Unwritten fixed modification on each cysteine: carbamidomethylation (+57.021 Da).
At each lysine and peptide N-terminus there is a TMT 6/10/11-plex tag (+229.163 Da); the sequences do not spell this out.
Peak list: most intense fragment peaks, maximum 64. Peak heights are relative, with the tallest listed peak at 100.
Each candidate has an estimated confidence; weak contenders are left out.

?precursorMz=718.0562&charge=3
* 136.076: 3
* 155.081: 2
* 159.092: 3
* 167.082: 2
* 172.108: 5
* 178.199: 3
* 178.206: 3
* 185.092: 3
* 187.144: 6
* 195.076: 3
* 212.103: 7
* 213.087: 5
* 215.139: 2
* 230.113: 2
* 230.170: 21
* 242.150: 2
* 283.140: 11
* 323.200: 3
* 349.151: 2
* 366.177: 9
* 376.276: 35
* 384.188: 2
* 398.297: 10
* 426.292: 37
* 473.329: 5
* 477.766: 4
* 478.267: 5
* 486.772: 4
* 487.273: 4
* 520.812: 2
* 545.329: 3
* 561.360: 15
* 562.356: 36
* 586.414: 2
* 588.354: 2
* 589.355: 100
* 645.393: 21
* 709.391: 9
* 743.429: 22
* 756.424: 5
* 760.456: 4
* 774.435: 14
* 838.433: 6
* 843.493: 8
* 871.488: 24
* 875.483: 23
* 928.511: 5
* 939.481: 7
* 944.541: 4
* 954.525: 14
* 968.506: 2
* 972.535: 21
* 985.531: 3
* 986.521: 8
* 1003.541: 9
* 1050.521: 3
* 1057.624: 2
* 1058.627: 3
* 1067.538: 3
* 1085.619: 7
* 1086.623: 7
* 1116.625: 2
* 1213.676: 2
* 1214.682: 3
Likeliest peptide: PVYPGQTLQTEM[+15.9949]WK
Posterior probability: 0.99
Theoretical neutral mass: 2151.1440 Da
Precursor error: +1.3 ppm
Explained intensity: 84%
Bond coverage: 11 of 13
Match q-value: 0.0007
Protein match: Peroxisomal multifunctional enzyme type 2 (Hsd17b4, P51660)
Protein's organism: Mus musculus
Precursor neutral mass: 2151.147 Da
Labelled peaks:
  589.355 b(3)
  426.292 b(2)
  562.356 y(2)
  376.276 y(1)
  871.488 b(6)
  875.483 y(5)-CH4SO
  743.429 b(5)
  645.393 y(3)-CH4SO
  230.170 cleaved tag
  972.535 b(7)
  561.360 a(3)
  774.435 y(4)-CH4SO
  954.525 b(7)-H2O
  283.140 internal-PGQ
  398.297 a(2)
  1003.541 y(6)-CH4SO
  709.391 y(3)
  843.493 a(6)
  939.481 y(5)
  1086.623 b(8) iso1
  1085.619 b(8)
  212.103 internal-QT-H2O
  187.144 internal-TL-CO
  838.433 y(4)
  944.541 a(7)
  136.076 imm Y
  545.329 y(2)-NH3
  1050.521 y(6)-NH3
  159.092 imm W
  1058.627 a(8) iso1
  1067.538 y(6)
  1057.624 a(8)
  384.188 internal-PGQT
  155.081 internal-PG
  230.113 internal-QT
  1116.625 y(7)-CH4SO
  215.139 internal-TL
  1213.676 b(9)
  242.150 internal-LQ

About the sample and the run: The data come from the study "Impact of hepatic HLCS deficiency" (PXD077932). Origin (species): Mus musculus. Conditions of this sample: run type: fraction series; material: liver; genotype: Hlcs floxed; time: 24 h fasted; tmt mix: eGFP-injected control and iCre-injected Hlcs liver knockout; fraction: 8. Digestion enzyme: trypsin. How were the spectra acquired? On Orbitrap Fusion Lumos, using HCD.